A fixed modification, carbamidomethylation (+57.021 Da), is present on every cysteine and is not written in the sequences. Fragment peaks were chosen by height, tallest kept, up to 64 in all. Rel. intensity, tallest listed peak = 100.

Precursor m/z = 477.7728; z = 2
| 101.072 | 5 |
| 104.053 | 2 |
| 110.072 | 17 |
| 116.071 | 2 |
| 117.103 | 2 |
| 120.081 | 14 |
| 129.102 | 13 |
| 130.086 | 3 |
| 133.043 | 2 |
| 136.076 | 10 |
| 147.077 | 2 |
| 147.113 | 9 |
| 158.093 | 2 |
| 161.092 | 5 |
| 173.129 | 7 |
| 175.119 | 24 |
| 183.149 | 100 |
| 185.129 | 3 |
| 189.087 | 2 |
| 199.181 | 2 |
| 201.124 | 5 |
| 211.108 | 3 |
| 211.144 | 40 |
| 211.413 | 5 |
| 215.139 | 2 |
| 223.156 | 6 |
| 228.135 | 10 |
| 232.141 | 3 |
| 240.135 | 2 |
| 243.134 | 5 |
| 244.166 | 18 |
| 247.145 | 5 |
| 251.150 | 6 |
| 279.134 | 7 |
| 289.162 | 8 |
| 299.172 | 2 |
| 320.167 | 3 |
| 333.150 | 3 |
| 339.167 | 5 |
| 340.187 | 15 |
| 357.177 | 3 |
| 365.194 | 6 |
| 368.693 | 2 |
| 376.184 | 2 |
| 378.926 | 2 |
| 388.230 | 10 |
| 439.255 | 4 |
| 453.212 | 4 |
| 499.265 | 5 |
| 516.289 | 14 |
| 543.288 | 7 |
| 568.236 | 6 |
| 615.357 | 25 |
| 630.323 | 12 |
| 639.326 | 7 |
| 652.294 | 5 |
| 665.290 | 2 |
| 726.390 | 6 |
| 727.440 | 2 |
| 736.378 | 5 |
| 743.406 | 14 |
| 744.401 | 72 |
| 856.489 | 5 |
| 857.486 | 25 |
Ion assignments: 175.119 is y1, 232.141 is y2, 289.162 is y3, 388.230 is y4, 516.289 is y5, 615.357 is y6, 744.401 is y7, 857.486 is y8, 211.144 is b2, 340.187 is b3, 439.255 is b4, 158.093 is y1-NH3, 499.265 is y5-NH3, 726.390 is y7-H2O, 183.149 is a2, 215.139 is int(IE-CO), 228.135 is int(VQ), 243.134 is int(IE), 339.167 is int(EVQ-H2O), 357.177 is int(EVQ), 101.072 is imm Q
Interpretation: PIEVQVGGR, probability 99%
Calculated monoisotopic mass: 953.5294 Da | Intensity explained: 61% | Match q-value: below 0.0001 | Protein match: Probable ATP-dependent RNA helicase DDX46 (DDX46, Q7L014) | Position in protein: 578-586 | Species: Homo sapiens | Measured neutral mass: 953.531 Da

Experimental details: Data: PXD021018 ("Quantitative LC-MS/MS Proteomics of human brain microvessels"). In terms of species, the sample is from Homo sapiens. Sample conditions: material: brain microvessels; extract: tryptic peptides (FASP). Protease used: trypsin. Acquisition: HCD on Q Exactive HF.